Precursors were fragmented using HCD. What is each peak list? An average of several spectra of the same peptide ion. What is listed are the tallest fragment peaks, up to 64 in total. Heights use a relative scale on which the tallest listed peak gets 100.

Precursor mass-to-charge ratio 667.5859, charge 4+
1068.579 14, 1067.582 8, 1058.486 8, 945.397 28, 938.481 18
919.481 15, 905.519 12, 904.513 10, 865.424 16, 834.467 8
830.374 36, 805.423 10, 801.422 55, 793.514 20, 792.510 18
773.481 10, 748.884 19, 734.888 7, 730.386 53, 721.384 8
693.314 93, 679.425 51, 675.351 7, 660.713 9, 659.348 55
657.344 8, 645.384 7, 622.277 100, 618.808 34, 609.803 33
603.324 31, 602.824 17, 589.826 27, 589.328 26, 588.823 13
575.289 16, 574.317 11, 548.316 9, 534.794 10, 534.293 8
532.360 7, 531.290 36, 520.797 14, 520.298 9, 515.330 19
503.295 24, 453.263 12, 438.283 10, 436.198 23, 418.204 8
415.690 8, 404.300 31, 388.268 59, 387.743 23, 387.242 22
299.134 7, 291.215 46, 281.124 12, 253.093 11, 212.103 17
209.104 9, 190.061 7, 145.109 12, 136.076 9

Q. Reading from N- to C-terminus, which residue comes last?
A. That is arginine (R).

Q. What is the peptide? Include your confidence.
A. (itraq4)-ESGLQAAHPNSIFLIDHAWTC(cam)R
P(correct): 0.99

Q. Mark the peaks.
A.
* 145.11 = intact tag
* 209.10 = int AH
* 212.10 = int PN
* 253.09 = int DH
* 281.12 = int PNS-H2O
* 299.13 = int PNS
* 415.69 = y6(2+)
* 418.20 = b3
* 436.20 = y3
* 503.30 = a4
* 531.29 = b4
* 575.29 = b10(2+)
* 609.80 = b11-H2O(2+)
* 618.81 = b11(2+)
* 622.28 = y4
* 659.35 = b5
* 675.35 = b12(2+)
* 693.31 = y5
* 730.39 = b6
* 748.88 = b13(2+)
* 801.42 = b7
* 805.42 = b14(2+)
* 830.37 = y6
* 865.42 = y14(2+)
* 919.48 = b16(2+)
* 938.48 = b8
* 945.40 = y7
* 1058.49 = y8

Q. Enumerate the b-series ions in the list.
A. b3, b4, b5, b6, b7, b8, b10, b11, b12, b13, b14 and b16.